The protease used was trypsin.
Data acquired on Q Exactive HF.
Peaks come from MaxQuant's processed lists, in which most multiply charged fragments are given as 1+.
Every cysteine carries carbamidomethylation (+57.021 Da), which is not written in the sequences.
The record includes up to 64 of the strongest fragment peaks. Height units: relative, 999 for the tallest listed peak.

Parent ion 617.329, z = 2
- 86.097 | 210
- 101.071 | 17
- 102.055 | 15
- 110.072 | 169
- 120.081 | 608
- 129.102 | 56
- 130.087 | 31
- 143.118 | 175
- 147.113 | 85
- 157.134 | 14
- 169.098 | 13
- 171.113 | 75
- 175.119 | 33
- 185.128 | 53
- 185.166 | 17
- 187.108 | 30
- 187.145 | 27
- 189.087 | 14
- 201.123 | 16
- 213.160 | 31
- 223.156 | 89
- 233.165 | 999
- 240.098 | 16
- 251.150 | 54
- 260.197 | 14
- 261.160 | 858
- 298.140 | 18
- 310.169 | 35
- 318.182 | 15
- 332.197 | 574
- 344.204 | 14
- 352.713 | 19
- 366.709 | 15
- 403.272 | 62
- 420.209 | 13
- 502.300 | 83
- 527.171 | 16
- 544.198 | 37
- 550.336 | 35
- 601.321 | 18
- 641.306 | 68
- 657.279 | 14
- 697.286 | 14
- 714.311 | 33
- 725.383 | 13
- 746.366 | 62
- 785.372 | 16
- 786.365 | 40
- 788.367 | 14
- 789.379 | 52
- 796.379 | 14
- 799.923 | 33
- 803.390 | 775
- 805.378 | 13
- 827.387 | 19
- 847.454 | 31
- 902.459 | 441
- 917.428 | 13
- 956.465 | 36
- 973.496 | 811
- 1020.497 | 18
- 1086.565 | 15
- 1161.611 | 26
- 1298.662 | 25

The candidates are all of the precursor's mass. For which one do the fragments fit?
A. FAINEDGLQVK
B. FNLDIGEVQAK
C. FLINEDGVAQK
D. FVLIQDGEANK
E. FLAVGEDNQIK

FLAVGEDNQIK (E).

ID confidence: 99%
Fragment matches: y1 +K at 147.11; y2 +I at 260.20; y4 +NQ at 502.30; y6 +ED at 746.37; y7 +G at 803.39; y8 +V at 902.46; y9 +A at 973.50; b2 +FL at 261.16; b3 +A at 332.20; y1-18 at 129.10; y1-17 at 130.09; y7-18 at 785.37; y7-17 at 786.37; a2 at 233.17; AV-28 internal at 143.12; LA-28 internal at 157.13; AV internal at 171.11; LA internal at 185.13; imm. L/I at 86.10; imm. Q at 101.07; imm. E at 102.06; imm. F at 120.08